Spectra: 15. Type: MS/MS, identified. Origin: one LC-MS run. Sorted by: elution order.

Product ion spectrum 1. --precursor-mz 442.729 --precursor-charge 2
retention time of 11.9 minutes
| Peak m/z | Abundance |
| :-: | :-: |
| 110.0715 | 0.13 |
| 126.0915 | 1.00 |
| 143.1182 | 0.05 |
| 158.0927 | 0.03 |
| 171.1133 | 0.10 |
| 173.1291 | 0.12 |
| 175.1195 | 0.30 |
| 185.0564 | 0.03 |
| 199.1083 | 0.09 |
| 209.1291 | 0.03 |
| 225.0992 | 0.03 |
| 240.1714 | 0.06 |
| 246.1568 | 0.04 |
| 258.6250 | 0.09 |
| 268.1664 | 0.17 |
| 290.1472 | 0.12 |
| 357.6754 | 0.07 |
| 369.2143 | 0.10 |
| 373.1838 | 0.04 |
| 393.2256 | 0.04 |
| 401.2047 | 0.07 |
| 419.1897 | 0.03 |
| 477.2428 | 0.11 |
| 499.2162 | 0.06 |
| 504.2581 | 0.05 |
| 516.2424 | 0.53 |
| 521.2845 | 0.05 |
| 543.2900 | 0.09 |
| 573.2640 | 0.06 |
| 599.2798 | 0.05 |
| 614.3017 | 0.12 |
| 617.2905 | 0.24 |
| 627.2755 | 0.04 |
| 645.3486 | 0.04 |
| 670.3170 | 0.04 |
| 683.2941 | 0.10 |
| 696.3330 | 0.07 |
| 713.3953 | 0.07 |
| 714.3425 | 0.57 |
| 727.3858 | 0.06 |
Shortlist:
1. K(ac)PTPEDR (prob. 0.98)
Molecular formula: C37H61N11O14
Intensity explained: 73%
Backbone bonds with an ion: 6 of 6
Interpreted peaks: 126.0915 -> imm K(ac)-NH3, 714.3425 -> y6, 516.2424 -> y4, 175.1195 -> y1, 617.2905 -> y5, 268.1664 -> b2, 290.1472 -> y2, 171.1133 -> internal-PT-CO, 369.2143 -> b3, 199.1083 -> internal-PT, 258.6250 -> y4++, 357.6754 -> y6++, 696.3330 -> y6-H2O, 240.1714 -> a2, 499.2162 -> y4-NH3, 599.2798 -> y5-H2O, 143.1182 -> a1, 158.0927 -> y1-NH3, 419.1897 -> y3

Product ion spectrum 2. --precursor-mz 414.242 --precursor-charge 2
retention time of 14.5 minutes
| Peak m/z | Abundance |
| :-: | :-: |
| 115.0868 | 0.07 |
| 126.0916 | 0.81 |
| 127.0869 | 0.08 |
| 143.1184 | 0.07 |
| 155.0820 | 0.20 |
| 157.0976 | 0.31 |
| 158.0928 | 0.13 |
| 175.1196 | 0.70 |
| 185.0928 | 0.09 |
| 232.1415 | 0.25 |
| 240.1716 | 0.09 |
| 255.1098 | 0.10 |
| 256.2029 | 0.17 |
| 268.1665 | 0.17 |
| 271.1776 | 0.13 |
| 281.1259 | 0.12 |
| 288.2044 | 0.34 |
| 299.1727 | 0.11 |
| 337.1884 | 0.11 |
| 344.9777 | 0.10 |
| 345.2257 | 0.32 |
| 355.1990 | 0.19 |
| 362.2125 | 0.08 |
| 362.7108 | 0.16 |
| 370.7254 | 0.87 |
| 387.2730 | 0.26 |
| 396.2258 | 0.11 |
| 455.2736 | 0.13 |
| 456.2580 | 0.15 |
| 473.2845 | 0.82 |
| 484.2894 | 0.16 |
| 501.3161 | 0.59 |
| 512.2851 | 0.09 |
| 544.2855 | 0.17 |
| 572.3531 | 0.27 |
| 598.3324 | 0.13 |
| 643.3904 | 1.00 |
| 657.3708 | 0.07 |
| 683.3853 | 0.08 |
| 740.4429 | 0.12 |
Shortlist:
1. SPK(ac)QIGR (prob. 0.99)
Molecular formula: C35H62N12O11
Intensity explained: 68%
Backbone bonds with an ion: 6 of 6
Interpreted peaks: 643.3904 -> y5, 370.7254 -> y6++, 473.2845 -> y4, 126.0916 -> imm K(ac)-NH3, 175.1196 -> y1, 345.2257 -> y3, 157.0976 -> a2, 232.1415 -> y2, 355.1990 -> b3, 268.1665 -> internal-PK(ac), 456.2580 -> y4-NH3, 455.2736 -> y4-H2O, 158.0928 -> y1-NH3, 271.1776 -> internal-K(ac)Q-CO, 740.4429 -> y6, 299.1727 -> internal-K(ac)Q, 337.1884 -> b3-H2O, 396.2258 -> internal-PK(ac)Q, 240.1716 -> internal-PK(ac)-CO, 185.0928 -> b2, 362.2125 -> y6-NH3++, 143.1184 -> imm K(ac)

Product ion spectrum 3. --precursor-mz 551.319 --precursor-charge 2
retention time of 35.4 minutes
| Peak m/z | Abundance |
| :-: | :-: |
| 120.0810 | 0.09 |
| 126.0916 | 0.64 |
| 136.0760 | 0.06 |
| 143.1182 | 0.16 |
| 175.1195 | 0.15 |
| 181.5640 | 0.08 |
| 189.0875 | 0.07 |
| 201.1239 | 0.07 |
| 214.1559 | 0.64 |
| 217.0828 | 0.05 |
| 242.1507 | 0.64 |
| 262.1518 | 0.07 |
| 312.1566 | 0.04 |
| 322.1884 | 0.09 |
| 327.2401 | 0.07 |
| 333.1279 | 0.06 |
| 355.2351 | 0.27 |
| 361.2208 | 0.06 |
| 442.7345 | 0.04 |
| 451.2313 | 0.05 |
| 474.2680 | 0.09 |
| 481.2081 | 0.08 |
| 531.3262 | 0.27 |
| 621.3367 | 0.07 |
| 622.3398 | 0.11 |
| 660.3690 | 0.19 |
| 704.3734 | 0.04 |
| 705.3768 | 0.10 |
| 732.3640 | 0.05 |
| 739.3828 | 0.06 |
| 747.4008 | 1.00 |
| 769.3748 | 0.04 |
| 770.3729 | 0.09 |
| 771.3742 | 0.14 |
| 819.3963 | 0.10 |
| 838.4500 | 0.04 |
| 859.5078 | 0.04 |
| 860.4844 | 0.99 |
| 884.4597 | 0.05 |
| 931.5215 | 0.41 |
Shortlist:
1. K(ac)AISEGLVSR (prob. 0.99)
Molecular formula: C47H84N14O16
Intensity explained: 78%
Backbone bonds with an ion: 8 of 9
Interpreted peaks: 747.4008 -> y7, 860.4844 -> y8, 126.0916 -> imm K(ac)-NH3, 242.1507 -> b2, 214.1559 -> a2, 931.5215 -> y9, 531.3262 -> y5, 355.2351 -> b3, 660.3690 -> y6, 143.1182 -> a1, 175.1195 -> y1, 327.2401 -> a3, 201.1239 -> internal-IS, 262.1518 -> y2, 189.0875 -> internal-SE-CO, 361.2208 -> y3, 217.0828 -> internal-SE

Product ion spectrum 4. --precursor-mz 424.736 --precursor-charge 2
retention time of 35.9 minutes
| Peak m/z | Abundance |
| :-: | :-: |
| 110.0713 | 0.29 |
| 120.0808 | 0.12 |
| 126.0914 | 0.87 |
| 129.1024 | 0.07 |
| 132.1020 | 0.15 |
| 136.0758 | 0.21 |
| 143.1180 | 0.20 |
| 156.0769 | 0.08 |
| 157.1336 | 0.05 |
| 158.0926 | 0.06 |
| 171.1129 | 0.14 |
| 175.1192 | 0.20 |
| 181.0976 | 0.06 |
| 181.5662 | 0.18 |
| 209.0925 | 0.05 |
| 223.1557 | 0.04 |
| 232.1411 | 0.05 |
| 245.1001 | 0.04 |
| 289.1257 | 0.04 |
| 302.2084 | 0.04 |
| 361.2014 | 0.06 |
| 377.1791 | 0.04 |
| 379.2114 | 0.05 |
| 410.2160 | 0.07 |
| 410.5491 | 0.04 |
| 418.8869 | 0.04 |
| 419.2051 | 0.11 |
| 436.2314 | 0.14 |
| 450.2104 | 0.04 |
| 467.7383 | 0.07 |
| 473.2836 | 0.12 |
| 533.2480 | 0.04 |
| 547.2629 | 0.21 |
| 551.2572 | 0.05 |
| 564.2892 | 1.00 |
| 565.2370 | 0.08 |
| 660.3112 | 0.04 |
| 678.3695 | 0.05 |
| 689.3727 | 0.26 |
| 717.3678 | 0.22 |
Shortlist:
1. RFDAGK(ac)I (prob. 0.90)
Molecular formula: C38H61N11O11
Intensity explained: 39%
Backbone bonds with an ion: 3 of 6
Interpreted peaks: 126.0914 -> imm K(ac)-NH3, 689.3727 -> a6, 717.3678 -> b6, 547.2629 -> b5, 143.1180 -> imm K(ac), 132.1020 -> y1, 120.0808 -> imm F, 419.2051 -> b3, 302.2084 -> y2

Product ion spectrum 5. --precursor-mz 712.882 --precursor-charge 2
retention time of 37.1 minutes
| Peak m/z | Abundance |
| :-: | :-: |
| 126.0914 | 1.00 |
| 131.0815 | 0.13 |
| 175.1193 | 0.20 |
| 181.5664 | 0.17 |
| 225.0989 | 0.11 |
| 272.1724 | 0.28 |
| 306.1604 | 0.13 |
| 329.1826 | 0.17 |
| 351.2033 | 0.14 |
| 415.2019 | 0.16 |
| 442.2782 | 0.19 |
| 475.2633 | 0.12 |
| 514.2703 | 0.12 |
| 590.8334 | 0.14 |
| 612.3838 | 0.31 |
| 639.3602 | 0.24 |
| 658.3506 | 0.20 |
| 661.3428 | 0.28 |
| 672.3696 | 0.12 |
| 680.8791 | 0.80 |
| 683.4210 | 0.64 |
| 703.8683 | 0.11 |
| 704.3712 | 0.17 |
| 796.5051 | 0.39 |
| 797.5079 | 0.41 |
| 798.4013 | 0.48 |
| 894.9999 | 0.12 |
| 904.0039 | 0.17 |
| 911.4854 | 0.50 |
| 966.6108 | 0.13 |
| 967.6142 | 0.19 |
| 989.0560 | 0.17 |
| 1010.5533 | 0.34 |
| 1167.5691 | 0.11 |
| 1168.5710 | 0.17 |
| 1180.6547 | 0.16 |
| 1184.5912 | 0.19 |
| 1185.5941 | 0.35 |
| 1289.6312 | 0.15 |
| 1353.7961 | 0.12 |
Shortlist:
1. M(ox)PK(ac)VIHWQATR (prob. 0.99)
Molecular formula: C64H101N19O16S
Intensity explained: 49%
Backbone bonds with an ion: 8 of 10
Interpreted peaks: 126.0914 -> imm K(ac)-NH3, 680.8791 -> precursor-CH4SO++, 911.4854 -> y7, 798.4013 -> y6, 1010.5533 -> y8, 661.3428 -> y5, 639.3602 -> y10++, 175.1193 -> y1, 704.3712 -> precursor-NH3++, 1180.6547 -> y9, 415.2019 -> b3, 351.2033 -> b3-CH4SO, 590.8334 -> y9++, 514.2703 -> b4, 475.2633 -> y4, 703.8683 -> precursor-H2O++

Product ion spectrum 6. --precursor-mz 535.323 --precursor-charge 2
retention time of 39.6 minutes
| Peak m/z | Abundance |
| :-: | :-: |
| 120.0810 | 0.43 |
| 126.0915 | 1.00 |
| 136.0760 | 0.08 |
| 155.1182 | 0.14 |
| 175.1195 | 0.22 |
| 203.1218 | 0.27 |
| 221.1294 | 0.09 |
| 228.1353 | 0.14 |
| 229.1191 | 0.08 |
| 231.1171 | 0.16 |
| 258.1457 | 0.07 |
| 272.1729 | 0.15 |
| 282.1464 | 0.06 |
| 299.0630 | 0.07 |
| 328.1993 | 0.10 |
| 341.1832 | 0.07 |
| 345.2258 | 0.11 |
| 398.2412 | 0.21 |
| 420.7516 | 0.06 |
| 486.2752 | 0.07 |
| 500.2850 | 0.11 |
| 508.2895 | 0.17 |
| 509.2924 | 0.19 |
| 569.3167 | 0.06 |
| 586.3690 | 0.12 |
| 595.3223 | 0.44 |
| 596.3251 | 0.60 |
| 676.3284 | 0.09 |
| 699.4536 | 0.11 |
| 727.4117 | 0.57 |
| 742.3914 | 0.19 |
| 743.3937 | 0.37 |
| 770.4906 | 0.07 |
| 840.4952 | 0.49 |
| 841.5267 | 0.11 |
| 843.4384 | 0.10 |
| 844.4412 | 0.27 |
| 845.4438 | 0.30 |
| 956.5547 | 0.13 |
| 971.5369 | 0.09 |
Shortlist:
1. IDAAIK(ac)IQR (prob. 0.90)
Molecular formula: C47H84N14O14
Intensity explained: 23%
Backbone bonds with an ion: 6 of 8
Interpreted peaks: 126.0915 -> imm K(ac)-NH3, 175.1195 -> y1, 956.5547 -> y8, 586.3690 -> y4, 699.4536 -> y5, 841.5267 -> y7, 229.1191 -> b2, 770.4906 -> y6, 282.1464 -> b3-H2O

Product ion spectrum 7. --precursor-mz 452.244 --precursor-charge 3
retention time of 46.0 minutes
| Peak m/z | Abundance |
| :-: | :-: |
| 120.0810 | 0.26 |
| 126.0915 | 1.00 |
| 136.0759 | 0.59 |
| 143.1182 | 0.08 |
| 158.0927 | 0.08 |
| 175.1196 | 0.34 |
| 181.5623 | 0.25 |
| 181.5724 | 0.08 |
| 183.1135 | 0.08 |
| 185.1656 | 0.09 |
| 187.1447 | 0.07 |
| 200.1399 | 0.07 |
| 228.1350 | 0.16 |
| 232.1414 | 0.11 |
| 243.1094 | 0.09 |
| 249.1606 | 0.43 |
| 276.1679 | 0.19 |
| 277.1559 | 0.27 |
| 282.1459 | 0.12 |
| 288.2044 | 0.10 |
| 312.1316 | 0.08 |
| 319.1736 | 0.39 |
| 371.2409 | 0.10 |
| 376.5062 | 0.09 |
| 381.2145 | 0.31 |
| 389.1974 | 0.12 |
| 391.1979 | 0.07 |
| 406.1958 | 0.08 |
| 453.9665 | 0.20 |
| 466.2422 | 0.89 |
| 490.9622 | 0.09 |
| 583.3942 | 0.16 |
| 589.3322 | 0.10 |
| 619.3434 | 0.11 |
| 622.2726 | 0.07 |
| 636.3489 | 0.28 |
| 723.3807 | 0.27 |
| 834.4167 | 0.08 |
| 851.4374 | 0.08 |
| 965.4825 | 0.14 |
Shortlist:
1. IYLNQSK(ac)FSGR (prob. 0.99)
Molecular formula: C61H95N17O18
Intensity explained: 70%
Backbone bonds with an ion: 9 of 10
Interpreted peaks: 126.0915 -> imm K(ac)-NH3, 466.2422 -> y4, 136.0759 -> imm Y, 249.1606 -> a2, 319.1736 -> y3, 175.1196 -> y1, 636.3489 -> y5, 277.1559 -> b2, 723.3807 -> y6, 120.0810 -> imm F, 228.1350 -> internal-LN, 965.4825 -> y8, 232.1414 -> y2, 243.1094 -> internal-NQ, 158.0927 -> y1-NH3, 834.4167 -> y7-NH3, 143.1182 -> imm K(ac), 851.4374 -> y7, 391.1979 -> internal-YLN, 200.1399 -> internal-LN-CO

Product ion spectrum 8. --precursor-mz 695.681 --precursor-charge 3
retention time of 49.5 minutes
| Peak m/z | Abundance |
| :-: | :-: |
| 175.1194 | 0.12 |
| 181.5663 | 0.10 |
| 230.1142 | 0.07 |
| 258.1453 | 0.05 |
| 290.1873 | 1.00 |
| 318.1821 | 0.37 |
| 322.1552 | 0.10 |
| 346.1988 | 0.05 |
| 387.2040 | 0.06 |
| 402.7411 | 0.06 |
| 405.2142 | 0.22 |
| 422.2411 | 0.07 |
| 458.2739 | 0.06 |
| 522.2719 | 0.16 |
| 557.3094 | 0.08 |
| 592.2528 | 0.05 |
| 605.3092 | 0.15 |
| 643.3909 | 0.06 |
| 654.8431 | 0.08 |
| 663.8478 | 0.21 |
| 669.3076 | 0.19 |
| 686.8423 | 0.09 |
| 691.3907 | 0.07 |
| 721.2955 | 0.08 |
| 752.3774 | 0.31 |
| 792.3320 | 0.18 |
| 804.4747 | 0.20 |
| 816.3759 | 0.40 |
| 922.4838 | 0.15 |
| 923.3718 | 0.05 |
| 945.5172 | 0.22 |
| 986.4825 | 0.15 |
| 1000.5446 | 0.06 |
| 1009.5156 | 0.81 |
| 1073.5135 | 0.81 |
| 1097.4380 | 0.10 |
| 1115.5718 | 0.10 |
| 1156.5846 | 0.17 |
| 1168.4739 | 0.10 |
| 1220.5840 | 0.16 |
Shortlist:
1. K(ac)VGHINIIASSMAEC(cam)EQR (prob. 0.90)
Molecular formula: C86H145N27O29S2
Intensity explained: 14%
Backbone bonds with an ion: 9 of 17
Interpreted peaks: 804.4747 -> b7, 792.3320 -> y6, 175.1194 -> y1, 1168.4739 -> y10, 1097.4380 -> y9, 721.2955 -> y5, 691.3907 -> b6, 402.7411 -> b7++, 923.3718 -> y7, 346.1988 -> b6++, 592.2528 -> y4

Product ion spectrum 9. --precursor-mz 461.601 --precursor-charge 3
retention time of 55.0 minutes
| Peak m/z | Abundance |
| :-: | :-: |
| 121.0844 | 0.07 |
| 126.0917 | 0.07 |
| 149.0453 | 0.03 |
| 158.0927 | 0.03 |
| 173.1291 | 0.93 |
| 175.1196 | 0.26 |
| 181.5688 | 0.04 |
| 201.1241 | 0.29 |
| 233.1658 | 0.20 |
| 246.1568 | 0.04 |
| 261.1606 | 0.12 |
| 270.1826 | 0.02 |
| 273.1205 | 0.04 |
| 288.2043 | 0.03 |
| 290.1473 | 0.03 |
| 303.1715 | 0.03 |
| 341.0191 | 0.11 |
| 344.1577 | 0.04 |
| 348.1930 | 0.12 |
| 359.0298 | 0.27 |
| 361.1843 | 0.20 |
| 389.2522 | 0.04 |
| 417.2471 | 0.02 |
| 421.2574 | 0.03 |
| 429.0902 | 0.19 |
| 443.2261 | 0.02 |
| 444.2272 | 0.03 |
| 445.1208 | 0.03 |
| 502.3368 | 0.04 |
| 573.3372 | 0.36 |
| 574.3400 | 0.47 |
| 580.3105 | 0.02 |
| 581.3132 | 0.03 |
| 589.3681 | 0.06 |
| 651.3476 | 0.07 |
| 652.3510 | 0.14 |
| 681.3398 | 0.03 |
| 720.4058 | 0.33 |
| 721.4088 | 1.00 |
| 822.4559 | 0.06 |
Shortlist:
1. IK(ac)HMELSLITR (prob. 0.85)
Molecular formula: C61H107N17O17S
Intensity explained: 9%
Backbone bonds with an ion: 6 of 10
Interpreted peaks: 175.1196 -> y1, 126.0917 -> imm K(ac)-NH3, 589.3681 -> y5, 389.2522 -> y3, 502.3368 -> y4, 421.2574 -> b3, 158.0927 -> y1-NH3, 681.3398 -> b5

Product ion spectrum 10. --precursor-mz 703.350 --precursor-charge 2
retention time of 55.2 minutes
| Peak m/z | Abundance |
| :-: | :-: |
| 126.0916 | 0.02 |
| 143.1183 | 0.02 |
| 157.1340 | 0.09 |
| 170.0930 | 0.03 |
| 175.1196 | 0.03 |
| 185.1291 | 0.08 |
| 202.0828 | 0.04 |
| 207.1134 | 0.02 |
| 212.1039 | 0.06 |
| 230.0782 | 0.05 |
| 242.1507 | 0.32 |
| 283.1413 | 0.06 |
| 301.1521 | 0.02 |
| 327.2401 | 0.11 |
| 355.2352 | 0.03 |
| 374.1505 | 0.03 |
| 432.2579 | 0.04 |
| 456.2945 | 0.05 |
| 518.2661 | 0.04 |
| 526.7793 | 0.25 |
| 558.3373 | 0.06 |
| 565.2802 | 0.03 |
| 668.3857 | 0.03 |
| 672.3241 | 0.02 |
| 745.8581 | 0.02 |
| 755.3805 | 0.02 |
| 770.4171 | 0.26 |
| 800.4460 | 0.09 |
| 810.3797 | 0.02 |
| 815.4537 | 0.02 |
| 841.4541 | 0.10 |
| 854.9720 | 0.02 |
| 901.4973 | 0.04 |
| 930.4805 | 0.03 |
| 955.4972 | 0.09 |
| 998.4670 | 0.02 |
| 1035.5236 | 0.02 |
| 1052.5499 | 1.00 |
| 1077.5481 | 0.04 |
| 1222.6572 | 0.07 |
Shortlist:
1. DNVFDFHVSK(ac)R (prob. 0.90)
Molecular formula: C63H92N18O19
Intensity explained: 10%
Backbone bonds with an ion: 7 of 10
Interpreted peaks: 230.0782 -> b2, 1077.5481 -> y8, 202.0828 -> a2, 432.2579 -> y3, 175.1196 -> y1, 930.4805 -> y7, 668.3857 -> y5, 126.0916 -> imm K(ac)-NH3, 815.4537 -> y6, 143.1183 -> imm K(ac), 301.1521 -> a3

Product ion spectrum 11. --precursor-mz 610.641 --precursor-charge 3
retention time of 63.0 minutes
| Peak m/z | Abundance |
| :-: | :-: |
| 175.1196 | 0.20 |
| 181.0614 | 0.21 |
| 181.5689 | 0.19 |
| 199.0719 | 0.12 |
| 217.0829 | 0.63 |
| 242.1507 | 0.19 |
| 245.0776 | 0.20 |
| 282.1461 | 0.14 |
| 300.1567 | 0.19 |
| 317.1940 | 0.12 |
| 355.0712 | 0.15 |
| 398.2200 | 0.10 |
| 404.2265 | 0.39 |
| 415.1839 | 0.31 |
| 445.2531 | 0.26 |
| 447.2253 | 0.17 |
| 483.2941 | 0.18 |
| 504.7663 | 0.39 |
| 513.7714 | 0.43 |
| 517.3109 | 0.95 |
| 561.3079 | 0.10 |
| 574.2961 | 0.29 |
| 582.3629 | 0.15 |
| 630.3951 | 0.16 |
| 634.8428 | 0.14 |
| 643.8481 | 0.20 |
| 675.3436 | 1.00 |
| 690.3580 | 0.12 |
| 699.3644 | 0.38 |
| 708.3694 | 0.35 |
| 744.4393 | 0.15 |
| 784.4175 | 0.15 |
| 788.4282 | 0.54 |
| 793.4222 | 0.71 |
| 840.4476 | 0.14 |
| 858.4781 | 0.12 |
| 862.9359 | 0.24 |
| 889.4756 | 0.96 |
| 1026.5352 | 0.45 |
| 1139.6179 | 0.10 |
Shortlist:
1. DEK(ac)EFLHTITEQAAR (prob. 0.99)
Molecular formula: C79H124N22O28
Intensity explained: 71%
Backbone bonds with an ion: 12 of 14
Interpreted peaks: 675.3436 -> y6, 889.4756 -> y8, 793.4222 -> y13++, 217.0829 -> a2, 788.4282 -> y7, 1026.5352 -> y9, 513.7714 -> y9++, 504.7663 -> y9-H2O++, 699.3644 -> y12-H2O++, 708.3694 -> y12++, 415.1839 -> b3, 574.2961 -> y5, 445.2531 -> y4, 175.1196 -> y1, 643.8481 -> y11++, 245.0776 -> b2, 300.1567 -> internal-EK(ac), 447.2253 -> internal-K(ac)EF, 784.4175 -> y13-H2O++, 282.1461 -> internal-EK(ac)-H2O, 634.8428 -> y11-H2O++, 317.1940 -> y3, 1139.6179 -> y10, 561.3079 -> y10-H2O++, 398.2200 -> internal-FLH

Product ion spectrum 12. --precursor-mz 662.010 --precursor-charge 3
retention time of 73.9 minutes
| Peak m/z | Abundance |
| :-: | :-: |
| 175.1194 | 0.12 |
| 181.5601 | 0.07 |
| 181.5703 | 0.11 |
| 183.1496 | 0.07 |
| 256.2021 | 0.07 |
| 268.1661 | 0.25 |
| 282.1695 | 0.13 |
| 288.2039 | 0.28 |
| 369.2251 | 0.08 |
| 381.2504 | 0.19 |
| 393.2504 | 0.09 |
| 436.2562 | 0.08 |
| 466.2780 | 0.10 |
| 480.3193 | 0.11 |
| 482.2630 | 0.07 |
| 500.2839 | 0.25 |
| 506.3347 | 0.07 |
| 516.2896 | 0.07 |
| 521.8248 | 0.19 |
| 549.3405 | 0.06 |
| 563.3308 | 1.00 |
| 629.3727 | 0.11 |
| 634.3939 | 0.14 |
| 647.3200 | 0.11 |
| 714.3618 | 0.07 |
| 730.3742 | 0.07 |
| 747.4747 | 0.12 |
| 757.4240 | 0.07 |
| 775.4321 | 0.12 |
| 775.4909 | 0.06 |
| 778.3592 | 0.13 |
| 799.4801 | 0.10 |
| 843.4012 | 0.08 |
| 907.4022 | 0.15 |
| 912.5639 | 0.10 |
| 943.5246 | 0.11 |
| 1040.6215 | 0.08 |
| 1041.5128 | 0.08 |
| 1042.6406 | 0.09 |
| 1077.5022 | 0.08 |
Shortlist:
1. IPPVVQLC(cam)K(ac)EMM(ox)PDIR (prob. 0.95)
Molecular formula: C86H146N22O25S3
Intensity explained: 33%
Backbone bonds with an ion: 10 of 15
Interpreted peaks: 288.2039 -> y2, 500.2839 -> y4, 907.4022 -> y7, 634.3939 -> b6, 778.3592 -> y6, 175.1194 -> y1, 747.4747 -> b7, 647.3200 -> y5, 393.2504 -> internal-PPVV, 843.4012 -> y7-CH4SO, 1077.5022 -> y8, 714.3618 -> y6-CH4SO, 506.3347 -> b5, 183.1496 -> a2

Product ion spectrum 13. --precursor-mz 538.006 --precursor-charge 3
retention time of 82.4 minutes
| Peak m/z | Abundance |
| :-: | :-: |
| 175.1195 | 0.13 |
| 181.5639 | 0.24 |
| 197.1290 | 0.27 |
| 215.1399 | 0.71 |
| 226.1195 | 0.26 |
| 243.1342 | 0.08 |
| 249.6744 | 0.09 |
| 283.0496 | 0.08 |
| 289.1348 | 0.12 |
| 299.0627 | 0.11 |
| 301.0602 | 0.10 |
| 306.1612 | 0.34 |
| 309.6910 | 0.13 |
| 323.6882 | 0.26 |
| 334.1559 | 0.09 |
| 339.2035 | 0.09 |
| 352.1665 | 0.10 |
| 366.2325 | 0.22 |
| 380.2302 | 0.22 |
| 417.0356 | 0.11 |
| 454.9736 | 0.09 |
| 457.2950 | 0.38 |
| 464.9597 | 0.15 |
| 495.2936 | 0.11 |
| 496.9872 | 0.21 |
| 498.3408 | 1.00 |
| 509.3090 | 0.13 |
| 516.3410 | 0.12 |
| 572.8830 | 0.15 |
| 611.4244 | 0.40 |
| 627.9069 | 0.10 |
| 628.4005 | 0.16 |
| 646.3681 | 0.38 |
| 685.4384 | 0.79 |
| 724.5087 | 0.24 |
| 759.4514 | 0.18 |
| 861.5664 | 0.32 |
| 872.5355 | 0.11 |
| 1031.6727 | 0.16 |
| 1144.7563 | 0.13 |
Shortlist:
1. ELPQIK(ac)HILPLLR (prob. 0.99)
Molecular formula: C76H130N20O18
Intensity explained: 65%
Backbone bonds with an ion: 8 of 12
Interpreted peaks: 498.3408 -> y4, 685.4384 -> y11++, 215.1399 -> a2, 611.4244 -> y5, 646.3681 -> internal-PQIK(ac)H, 457.2950 -> y11+++, 861.5664 -> y7, 226.1195 -> internal-PQ, 724.5087 -> y6, 759.4514 -> internal-PQIK(ac)HI, 628.4005 -> y10-NH3++, 1031.6727 -> y8, 572.8830 -> y9++, 509.3090 -> internal-PQIK(ac), 1144.7563 -> y9, 175.1195 -> y1, 516.3410 -> y8++, 339.2035 -> internal-LPQ, 249.6744 -> y4++, 243.1342 -> b2

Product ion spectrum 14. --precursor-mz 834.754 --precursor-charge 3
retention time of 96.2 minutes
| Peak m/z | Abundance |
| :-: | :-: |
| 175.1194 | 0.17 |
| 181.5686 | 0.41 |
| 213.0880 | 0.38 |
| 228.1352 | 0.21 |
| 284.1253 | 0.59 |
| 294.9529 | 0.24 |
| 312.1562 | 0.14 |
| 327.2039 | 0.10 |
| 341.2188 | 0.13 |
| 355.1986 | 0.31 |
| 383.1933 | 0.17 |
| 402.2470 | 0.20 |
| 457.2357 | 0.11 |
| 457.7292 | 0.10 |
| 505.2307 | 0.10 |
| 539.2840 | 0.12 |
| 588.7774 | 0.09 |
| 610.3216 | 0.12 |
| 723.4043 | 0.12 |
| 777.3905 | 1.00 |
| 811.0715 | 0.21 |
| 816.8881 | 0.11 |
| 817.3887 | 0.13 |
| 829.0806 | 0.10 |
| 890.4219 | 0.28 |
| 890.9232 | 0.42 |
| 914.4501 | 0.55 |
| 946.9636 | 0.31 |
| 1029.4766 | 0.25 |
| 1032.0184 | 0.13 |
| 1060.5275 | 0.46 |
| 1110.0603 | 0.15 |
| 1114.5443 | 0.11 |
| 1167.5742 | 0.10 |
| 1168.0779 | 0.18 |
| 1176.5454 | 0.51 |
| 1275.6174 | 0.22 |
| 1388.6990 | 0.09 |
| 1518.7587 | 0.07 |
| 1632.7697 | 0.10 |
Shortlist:
1. APDVGK(ac)LFDELVFDHPYDQVR (prob. 0.99)
Molecular formula: C115H168N28O35
Intensity explained: 91%
Backbone bonds with an ion: 16 of 20
Interpreted peaks: 777.3905 -> y6, 284.1253 -> b3, 914.4501 -> y7, 1176.5454 -> y9, 1060.5275 -> y17++, 890.9232 -> y14++ isotope, 213.0880 -> internal-PD, 946.9636 -> y15++, 355.1986 -> a4, 890.4219 -> y14++, 1029.4766 -> y8, 1275.6174 -> y10, 228.1352 -> internal-GK(ac), 811.0715 -> y20+++, 402.2470 -> y3, 1168.0779 -> y19++ isotope, 175.1194 -> y1, 383.1933 -> b4, 1110.0603 -> y18++, 312.1562 -> internal-PDV, 817.3887 -> y13++ isotope, 1032.0184 -> y16++, 341.2188 -> internal-GK(ac)L, 610.3216 -> b6, 723.4043 -> b7, 539.2840 -> internal-PDVGK(ac), 816.8881 -> y13++, 1114.5443 -> b10, 1632.7697 -> y13, 457.7292 -> y7++, 829.0806 -> precursor-NH3+++, 327.2039 -> internal-VGK(ac), 505.2307 -> internal-LFDE, 1167.5742 -> y19++, 1388.6990 -> y11, 588.7774 -> y9++

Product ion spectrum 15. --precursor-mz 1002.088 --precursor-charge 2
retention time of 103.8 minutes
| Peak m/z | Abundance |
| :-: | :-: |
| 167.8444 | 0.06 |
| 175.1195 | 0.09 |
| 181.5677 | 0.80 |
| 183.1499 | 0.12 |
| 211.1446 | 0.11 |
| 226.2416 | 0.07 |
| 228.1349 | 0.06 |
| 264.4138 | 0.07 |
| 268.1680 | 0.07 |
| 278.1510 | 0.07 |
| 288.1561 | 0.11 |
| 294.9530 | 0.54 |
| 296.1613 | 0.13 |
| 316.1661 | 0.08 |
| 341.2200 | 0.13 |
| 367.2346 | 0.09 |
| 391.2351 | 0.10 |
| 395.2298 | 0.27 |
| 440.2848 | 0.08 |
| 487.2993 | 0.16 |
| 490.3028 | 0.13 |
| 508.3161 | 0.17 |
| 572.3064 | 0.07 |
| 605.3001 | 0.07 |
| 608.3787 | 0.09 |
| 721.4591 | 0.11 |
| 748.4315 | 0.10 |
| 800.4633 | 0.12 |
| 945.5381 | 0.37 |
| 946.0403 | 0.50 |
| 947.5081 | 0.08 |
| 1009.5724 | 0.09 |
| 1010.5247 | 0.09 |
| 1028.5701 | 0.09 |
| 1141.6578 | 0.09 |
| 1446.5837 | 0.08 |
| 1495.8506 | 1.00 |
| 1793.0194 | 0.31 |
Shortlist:
1. IPPTVPSK(ac)IIDVVDQALR (prob. 0.90)
Molecular formula: C91H155N23O27
Intensity explained: 58%
Backbone bonds with an ion: 8 of 17
Interpreted peaks: 1495.8506 -> y13, 946.0403 -> y17++ isotope, 945.5381 -> y17++, 1793.0194 -> y16, 395.2298 -> internal-PPTV, 508.3161 -> b5, 487.2993 -> y4, 490.3028 -> b5-H2O, 296.1613 -> internal-PPT, 183.1499 -> a2, 800.4633 -> y7, 211.1446 -> b2, 748.4315 -> y13++, 391.2351 -> b4-H2O, 175.1195 -> y1, 1028.5701 -> y9, 1141.6578 -> y10, 278.1510 -> internal-PPT-H2O

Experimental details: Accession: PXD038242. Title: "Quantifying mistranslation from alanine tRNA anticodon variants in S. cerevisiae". Sampled organism(s): Saccharomyces cerevisiae. Recorded for this sample: material: cells; medium: medium lacking leucine and uracil. The digesting enzyme was trypsin. Mass spectrometer Orbitrap Eclipse, fragmentation HCD.